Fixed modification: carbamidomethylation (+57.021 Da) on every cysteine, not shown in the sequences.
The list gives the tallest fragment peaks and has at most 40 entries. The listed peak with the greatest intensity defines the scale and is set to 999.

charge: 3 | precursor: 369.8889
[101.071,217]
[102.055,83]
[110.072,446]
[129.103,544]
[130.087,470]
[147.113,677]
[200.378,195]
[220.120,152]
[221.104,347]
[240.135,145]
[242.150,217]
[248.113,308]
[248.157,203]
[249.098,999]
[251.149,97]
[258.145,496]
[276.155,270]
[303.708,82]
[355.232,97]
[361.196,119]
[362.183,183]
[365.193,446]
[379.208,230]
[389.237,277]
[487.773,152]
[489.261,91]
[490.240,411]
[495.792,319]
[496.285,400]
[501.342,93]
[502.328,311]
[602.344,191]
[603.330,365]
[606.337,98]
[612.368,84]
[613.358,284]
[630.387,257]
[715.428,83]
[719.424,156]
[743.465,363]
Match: VQHIQLLQ[Deamidated]K - very high
Molecular formula: C50H86N14O14 | Precursor mass error: +0.1 ppm | Explained intensity: 58% | Taxon: Homo sapiens | Order taken from the database: V1-H3
Peak identities:
147.113	y1+
276.155	y2+
389.237	y3+
502.328	y4+
630.387	y5+
743.465	y6+
365.193	b3+
606.337	b5+
719.424	b6+
129.103	y1-H2O+
130.087	y1-NH3+
258.145	y2-H2O+
613.358	y5-NH3+
496.285	y8-NH3++
242.150	internal IQ
251.149	internal HI
355.232	internal IQL
379.208	internal QHI
101.071	imm Q
110.072	imm H

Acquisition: The biological material was derived from Homo sapiens. The protein sample was treated with trypsin for digestion. Fragmentation was done with HCD.